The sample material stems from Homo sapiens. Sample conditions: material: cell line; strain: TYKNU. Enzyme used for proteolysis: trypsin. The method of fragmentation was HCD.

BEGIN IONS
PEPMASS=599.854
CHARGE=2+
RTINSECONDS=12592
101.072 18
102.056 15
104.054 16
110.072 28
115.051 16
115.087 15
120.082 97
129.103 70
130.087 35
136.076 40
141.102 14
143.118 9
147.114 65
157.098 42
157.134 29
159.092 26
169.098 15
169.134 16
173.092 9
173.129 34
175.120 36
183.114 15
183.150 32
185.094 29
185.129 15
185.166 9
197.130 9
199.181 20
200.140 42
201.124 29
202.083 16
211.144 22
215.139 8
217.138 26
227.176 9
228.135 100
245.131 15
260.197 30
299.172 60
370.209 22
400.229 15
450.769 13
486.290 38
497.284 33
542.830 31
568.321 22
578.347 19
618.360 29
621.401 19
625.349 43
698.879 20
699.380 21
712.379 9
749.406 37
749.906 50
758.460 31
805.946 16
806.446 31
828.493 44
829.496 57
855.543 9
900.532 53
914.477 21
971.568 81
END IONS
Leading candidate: [Carbamyl]-AIAAAHTFLLK
Reliability: almost certain, 99%
Other candidates: n/a
Mods: carbamylation on the N-terminus | Formula: C56H91N15O14 | Calculated monoisotopic mass: 1197.6870 Da | Matched intensity: 51% | Bond coverage: 8 of 10 | Protein match: Cartilage-associated protein (CRTAP, O75718) | Organism: Homo sapiens | Observed mass: 1197.693 Da | Order taken from the database: T7-L9
Peak annotations:
* 228.14 = b2
* 120.08 = imm F
* 971.57 = y9
* 129.10 = y1-H2O
* 147.11 = y1
* 299.17 = b3
* 829.50 = y7
* 900.53 = y8
* 200.14 = a2
* 486.29 = y9^2
* 130.09 = y1-NH3
* 542.83 = y10^2
* 758.46 = y6
* 260.20 = y2
* 157.13 = IA-CO internal
* 110.07 = imm H
* 370.21 = b4
* 199.18 = LL-CO internal
* 621.40 = y5
* 115.05 = b1
* 185.13 = IA internal
* 450.77 = y8^2
* 227.18 = LL internal